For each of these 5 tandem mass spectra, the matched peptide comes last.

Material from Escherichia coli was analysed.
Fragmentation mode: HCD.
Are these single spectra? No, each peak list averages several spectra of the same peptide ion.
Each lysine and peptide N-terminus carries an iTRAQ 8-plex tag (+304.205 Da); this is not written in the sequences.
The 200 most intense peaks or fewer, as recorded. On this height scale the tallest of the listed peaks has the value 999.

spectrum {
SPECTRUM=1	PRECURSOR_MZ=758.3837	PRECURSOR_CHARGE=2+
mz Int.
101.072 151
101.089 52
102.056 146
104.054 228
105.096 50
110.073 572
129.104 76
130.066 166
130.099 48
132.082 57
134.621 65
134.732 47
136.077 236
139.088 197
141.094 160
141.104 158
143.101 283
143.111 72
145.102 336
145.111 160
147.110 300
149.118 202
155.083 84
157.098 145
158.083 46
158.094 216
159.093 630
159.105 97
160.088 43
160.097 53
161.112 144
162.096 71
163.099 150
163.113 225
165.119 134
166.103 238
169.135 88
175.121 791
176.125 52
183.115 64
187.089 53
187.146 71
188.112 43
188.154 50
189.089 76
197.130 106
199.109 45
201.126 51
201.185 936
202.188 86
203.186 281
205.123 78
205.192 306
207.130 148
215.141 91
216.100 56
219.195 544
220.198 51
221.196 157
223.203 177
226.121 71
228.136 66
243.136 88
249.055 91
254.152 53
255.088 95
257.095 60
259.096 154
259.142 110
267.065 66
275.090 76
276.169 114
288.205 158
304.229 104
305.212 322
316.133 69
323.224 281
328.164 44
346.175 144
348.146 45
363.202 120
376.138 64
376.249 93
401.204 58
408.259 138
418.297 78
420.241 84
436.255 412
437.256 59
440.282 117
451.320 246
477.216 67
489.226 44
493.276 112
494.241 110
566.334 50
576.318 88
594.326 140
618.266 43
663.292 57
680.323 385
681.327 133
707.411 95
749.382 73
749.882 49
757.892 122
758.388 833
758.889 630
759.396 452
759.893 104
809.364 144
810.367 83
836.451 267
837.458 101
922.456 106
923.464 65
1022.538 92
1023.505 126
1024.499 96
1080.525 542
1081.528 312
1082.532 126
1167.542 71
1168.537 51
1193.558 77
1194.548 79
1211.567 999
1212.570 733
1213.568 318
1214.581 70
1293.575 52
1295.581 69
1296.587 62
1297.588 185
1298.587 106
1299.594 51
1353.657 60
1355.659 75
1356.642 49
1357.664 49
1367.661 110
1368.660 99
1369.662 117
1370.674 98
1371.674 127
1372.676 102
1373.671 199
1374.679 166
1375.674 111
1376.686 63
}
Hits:
1. MGTIEWMSTR (99%)
PTMs: only the fixed ones; Explained intensity: 37%; Bonds covered: 9 of 9; Protein match: Pyruvate dehydrogenase [ubiquinone] (poxB, P07003); Stretches of unproven order: none
Peak identities:
y1: 175.121
y2: 276.169
y3: 363.202
y4: 494.241
y5: 680.323
y6: 809.364
y7: 922.456
y8: 1023.505
y9: 1080.525
b1: 436.255
b2: 493.276
b3: 594.326
b4: 707.411
b5: 836.451
b6: 1022.538
y1-NH3: 158.094
y2-NH3: 259.142
y3-NH3: 346.175
y4-NH3: 477.216
y5-NH3: 663.292
b3-H2O: 576.318
a1: 408.259
a3: 566.334
precursor-H2O++: 749.382
precursor++: 758.388
GTIE internal: 401.204
Imm-E: 102.056
Imm-M: 104.054
Imm-W: 159.093
tag ion: 305.212
Imm-W isotope: 160.097
y1 isotope: 176.125
b1 isotope: 437.256
y5 isotope: 681.327
precursor-H2O++ isotope: 749.882
precursor++ isotope: 758.889
precursor++ 2nd isotope: 759.396
precursor++ 3rd isotope: 759.893
y6 isotope: 810.367
b5 isotope: 837.458
y7 isotope: 923.464
y8 isotope: 1024.499
y9 isotope: 1081.528
y9 2nd isotope: 1082.532

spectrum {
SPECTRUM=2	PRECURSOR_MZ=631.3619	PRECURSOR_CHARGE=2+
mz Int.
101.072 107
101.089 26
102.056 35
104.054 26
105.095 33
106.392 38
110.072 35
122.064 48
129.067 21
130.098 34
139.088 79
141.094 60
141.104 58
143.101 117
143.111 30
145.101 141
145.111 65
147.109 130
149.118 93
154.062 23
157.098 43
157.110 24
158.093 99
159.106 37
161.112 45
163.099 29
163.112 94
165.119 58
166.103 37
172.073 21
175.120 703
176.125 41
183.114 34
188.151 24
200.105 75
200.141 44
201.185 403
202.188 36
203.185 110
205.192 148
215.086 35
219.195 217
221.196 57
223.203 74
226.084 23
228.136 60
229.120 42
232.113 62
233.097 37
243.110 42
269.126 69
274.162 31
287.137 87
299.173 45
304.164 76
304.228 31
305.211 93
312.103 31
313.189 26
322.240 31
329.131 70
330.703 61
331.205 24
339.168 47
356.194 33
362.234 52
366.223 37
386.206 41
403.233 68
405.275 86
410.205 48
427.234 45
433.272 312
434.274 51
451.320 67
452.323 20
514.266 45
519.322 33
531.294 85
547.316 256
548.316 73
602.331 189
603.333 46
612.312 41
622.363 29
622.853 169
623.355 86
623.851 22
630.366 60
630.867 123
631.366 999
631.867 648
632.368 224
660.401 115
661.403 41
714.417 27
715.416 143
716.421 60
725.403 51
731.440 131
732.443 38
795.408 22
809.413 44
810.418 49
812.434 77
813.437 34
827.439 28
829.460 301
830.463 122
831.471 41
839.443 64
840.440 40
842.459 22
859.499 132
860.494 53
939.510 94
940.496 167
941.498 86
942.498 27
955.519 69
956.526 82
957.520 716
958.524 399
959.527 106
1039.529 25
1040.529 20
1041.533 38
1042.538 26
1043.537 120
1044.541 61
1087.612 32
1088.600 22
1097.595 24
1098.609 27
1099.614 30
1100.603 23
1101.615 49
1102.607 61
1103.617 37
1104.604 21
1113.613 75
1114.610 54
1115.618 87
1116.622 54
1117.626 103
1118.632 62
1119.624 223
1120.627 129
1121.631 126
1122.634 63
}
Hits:
1. QNLAQVER (99%)
PTMs: only the fixed ones; Explained intensity: 46%; Bonds covered: 7 of 7; Protein match: Transketolase 2 (tktB, P33570); Stretches of unproven order: none
Peak identities:
y1: 175.120
y2: 304.164
y3: 403.233
y4: 531.294
y5: 602.331
y6: 715.416
y7: 829.460
b1: 433.272
b2: 547.316
b3: 660.401
b4: 731.440
b5: 859.499
b7: 1087.612
y1-H2O: 157.110
y1-NH3: 158.093
y2-NH3: 287.137
y3-NH3: 386.206
y4-NH3: 514.266
y7-NH3: 812.434
b4-NH3: 714.417
a1: 405.275
a2: 519.322
precursor-H2O++: 622.363
precursor-NH3++: 622.853
precursor++: 631.366
NLA internal: 299.173
LAQ internal: 313.189
NLAQ internal: 427.234
Imm-Q: 101.072
Imm-E: 102.056
tag ion: 305.211
y1 isotope: 176.125
b1 isotope: 434.274
b2 isotope: 548.316
y5 isotope: 603.333
precursor-NH3++ isotope: 623.355
precursor-NH3++ 2nd isotope: 623.851
precursor++ isotope: 631.867
precursor++ 2nd isotope: 632.368
b3 isotope: 661.403
y6 isotope: 716.421
b4 isotope: 732.443
y7-NH3 isotope: 813.437
y7 isotope: 830.463
y7 2nd isotope: 831.471
b5 isotope: 860.494
b7 isotope: 1088.600

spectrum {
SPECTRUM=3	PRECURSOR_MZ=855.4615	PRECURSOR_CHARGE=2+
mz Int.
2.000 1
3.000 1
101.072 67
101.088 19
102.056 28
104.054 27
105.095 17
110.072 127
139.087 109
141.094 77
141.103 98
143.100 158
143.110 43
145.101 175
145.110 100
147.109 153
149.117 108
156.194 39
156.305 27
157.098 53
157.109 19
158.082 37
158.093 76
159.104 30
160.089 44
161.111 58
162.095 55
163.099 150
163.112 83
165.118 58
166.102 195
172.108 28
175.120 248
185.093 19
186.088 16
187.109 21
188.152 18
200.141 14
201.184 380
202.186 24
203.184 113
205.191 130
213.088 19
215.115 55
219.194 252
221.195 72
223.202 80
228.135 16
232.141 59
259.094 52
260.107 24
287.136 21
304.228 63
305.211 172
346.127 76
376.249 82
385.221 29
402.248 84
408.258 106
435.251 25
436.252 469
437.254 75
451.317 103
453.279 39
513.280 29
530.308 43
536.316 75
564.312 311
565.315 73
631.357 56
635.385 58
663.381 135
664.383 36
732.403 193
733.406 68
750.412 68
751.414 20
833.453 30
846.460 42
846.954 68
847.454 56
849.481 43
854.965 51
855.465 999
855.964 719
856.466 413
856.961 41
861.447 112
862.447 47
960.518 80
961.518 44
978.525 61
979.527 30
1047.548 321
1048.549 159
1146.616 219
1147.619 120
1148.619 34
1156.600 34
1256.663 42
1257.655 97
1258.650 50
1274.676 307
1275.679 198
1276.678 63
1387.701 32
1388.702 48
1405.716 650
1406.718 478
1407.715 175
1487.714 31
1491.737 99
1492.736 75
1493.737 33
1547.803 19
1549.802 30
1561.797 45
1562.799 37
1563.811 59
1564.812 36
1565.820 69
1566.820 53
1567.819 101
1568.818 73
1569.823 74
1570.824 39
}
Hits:
1. MQVSVETTQGLGR (99%)
PTMs: only the fixed ones; Explained intensity: 54%; Bonds covered: 11 of 12; Protein match: Trigger factor (tig, P0A850); Stretches of unproven order: G10-L11
Peak identities:
y1: 175.120
y2: 232.141
y4: 402.248
y5: 530.308
y6: 631.357
y7: 732.403
y8: 861.447
y9: 960.518
y10: 1047.548
y11: 1146.616
y12: 1274.676
b1: 436.252
b2: 564.312
b3: 663.381
b4: 750.412
b5: 849.481
b6: 978.525
y1-H2O: 157.109
y1-NH3: 158.093
y2-NH3: 215.115
y4-NH3: 385.221
y5-NH3: 513.280
y12-H2O: 1256.663
y12-NH3: 1257.655
a1: 408.258
a2: 536.316
a3: 635.385
precursor-H2O++: 846.460
precursor-NH3++: 846.954
precursor++: 855.465
QG internal: 186.088
VS internal: 187.109
QV-CO internal: 200.141
QV internal: 228.135
TQG internal: 287.136
Imm-Q: 101.072
Imm-E: 102.056
Imm-M: 104.054
tag ion: 305.211
b1 isotope: 437.254
b2 isotope: 565.315
b3 isotope: 664.383
y7 isotope: 733.406
b4 isotope: 751.414
precursor-NH3++ isotope: 847.454
precursor++ isotope: 855.964
precursor++ 2nd isotope: 856.466
precursor++ 3rd isotope: 856.961
y8 isotope: 862.447
y9 isotope: 961.518
b6 isotope: 979.527
y10 isotope: 1048.549
y11 isotope: 1147.619
y11 2nd isotope: 1148.619
y12-NH3 isotope: 1258.650
y12 isotope: 1275.679
y12 2nd isotope: 1276.678

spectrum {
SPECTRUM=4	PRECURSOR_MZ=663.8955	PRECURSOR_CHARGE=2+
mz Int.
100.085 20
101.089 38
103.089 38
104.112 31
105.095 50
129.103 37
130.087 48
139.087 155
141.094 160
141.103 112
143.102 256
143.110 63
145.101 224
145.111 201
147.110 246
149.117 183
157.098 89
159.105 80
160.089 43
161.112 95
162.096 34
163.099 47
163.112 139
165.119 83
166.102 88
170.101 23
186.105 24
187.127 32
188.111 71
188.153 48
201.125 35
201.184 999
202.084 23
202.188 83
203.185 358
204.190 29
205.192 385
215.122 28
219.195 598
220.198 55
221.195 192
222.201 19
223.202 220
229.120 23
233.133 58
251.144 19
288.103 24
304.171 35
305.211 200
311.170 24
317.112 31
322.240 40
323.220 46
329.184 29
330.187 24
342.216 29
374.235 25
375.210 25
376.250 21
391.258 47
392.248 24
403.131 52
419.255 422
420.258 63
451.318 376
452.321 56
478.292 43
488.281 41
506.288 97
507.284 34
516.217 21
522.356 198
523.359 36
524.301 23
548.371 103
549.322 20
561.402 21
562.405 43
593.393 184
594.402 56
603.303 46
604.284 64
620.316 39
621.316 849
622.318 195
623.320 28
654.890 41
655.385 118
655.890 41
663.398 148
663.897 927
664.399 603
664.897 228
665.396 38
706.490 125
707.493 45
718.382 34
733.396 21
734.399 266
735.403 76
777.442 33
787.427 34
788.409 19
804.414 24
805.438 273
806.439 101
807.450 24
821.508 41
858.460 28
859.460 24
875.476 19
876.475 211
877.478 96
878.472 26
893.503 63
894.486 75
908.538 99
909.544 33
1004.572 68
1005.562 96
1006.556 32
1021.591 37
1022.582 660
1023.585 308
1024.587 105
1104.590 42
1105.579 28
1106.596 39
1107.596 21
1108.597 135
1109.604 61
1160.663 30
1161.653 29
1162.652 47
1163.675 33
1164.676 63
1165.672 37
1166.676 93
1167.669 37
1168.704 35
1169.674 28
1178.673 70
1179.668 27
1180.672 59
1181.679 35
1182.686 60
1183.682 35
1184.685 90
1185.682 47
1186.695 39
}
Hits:
1. NSDIAAK (99%)
PTMs: only the fixed ones; Explained intensity: 40%; Bonds covered: 6 of 6; Protein match: Fumarate hydratase class I, aerobic (fumA, P0AC33); Stretches of unproven order: none
Peak identities:
y1: 451.318
y2: 522.356
y3: 593.393
y5: 821.508
y6: 908.538
b1: 419.255
b2: 506.288
b3: 621.316
b4: 734.399
b5: 805.438
b6: 876.475
b2-H2O: 488.281
b3-H2O: 603.303
b3-NH3: 604.284
b5-H2O: 787.427
b5-NH3: 788.409
b6-H2O: 858.460
a1: 391.258
a2: 478.292
a5: 777.442
precursor-H2O++: 654.890
precursor-NH3++: 655.385
precursor++: 663.897
tag ion: 305.211
b1 isotope: 420.258
y1 isotope: 452.321
b2 isotope: 507.284
y2 isotope: 523.359
y3 isotope: 594.402
b3 isotope: 622.318
b3 2nd isotope: 623.320
precursor-NH3++ isotope: 655.890
precursor++ isotope: 664.399
precursor++ 2nd isotope: 664.897
precursor++ 3rd isotope: 665.396
b4 isotope: 735.403
b5 isotope: 806.439
b5 2nd isotope: 807.450
b6-H2O isotope: 859.460
b6 isotope: 877.478
b6 2nd isotope: 878.472
y6 isotope: 909.544

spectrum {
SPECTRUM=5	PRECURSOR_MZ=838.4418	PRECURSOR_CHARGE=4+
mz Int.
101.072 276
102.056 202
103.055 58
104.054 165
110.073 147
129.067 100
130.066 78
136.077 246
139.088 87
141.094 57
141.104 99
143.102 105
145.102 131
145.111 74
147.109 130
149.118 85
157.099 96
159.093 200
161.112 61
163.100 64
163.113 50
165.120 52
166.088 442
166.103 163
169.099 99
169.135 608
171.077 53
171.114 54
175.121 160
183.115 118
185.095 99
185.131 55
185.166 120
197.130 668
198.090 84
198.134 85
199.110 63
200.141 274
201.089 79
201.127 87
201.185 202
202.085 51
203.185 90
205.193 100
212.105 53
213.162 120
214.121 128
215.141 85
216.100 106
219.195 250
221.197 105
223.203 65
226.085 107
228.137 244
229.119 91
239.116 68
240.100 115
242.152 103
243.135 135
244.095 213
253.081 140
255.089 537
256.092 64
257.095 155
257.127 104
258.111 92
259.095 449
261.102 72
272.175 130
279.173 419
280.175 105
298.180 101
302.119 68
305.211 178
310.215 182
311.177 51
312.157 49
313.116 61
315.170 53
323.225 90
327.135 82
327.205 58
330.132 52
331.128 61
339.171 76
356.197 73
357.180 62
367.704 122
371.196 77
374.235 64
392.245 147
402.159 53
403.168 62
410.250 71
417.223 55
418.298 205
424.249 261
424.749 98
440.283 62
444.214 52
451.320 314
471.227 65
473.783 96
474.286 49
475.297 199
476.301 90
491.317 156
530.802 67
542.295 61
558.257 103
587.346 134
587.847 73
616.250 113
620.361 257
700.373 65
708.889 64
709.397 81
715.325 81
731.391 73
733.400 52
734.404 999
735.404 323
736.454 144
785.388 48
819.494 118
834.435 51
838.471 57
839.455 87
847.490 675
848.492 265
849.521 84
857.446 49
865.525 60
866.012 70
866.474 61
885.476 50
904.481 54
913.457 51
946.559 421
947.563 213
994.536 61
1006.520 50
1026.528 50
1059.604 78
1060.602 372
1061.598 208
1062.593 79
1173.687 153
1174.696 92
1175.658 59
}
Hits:
1. SVENIVNINESNLQQVLEQSMTTPVLF (90%)
PTMs: only the fixed ones; Explained intensity: 37%; Bonds covered: 11 of 26; Protein match: Chaperedoxin (cnoX, P77395); Stretches of unproven order: N9-T23, P24-V25
Peak identities:
y1: 166.088
y2: 279.173
y4: 475.297
b1: 392.245
b2: 491.317
b3: 620.361
b4: 734.404
b5: 847.490
b6: 946.559
b7: 1060.602
b8: 1173.687
a5: 819.494
TPV internal: 298.180
PVL internal: 310.215
NES-H2O internal: 313.116
SNL internal: 315.170
NIV internal: 327.205
NES internal: 331.128
ENI-H2O internal: 339.171
NLQ internal: 356.197
ENI internal: 357.180
LEQ internal: 371.196
INES internal: 444.214
NINE internal: 471.227
Imm-Q: 101.072
Imm-E: 102.056
Imm-M: 104.054
tag ion: 305.211
y2 isotope: 280.175
y4 isotope: 476.301
b4 isotope: 735.404
b5 isotope: 848.492
b6 isotope: 947.563
b7 isotope: 1061.598
b7 2nd isotope: 1062.593
b8 isotope: 1174.696